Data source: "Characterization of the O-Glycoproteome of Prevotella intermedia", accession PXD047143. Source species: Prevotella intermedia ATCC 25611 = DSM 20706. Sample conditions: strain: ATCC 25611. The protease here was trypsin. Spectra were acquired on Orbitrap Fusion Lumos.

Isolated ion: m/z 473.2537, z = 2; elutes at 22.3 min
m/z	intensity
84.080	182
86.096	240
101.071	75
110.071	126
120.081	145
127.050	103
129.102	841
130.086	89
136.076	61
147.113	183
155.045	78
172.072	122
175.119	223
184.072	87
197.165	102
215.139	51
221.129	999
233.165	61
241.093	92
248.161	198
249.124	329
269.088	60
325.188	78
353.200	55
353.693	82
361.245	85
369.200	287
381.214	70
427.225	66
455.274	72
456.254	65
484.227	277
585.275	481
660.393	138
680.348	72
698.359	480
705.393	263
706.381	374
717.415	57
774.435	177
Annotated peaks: 147.113: y1 | 248.161: y2 | 361.245: y3 | 660.393: y6 | 717.415: y7 | 774.435: y8 | 172.072: b2 | 129.102: y1-H2O | 130.086: y1-NH3 | 155.045: b2-NH3 | 269.088: b4-NH3 | 84.080: immonium K-NH3 | 86.096: immonium L/I
Best candidate: GNGGGELLTK, 0.99
Cleavages seen: 6 of 9 | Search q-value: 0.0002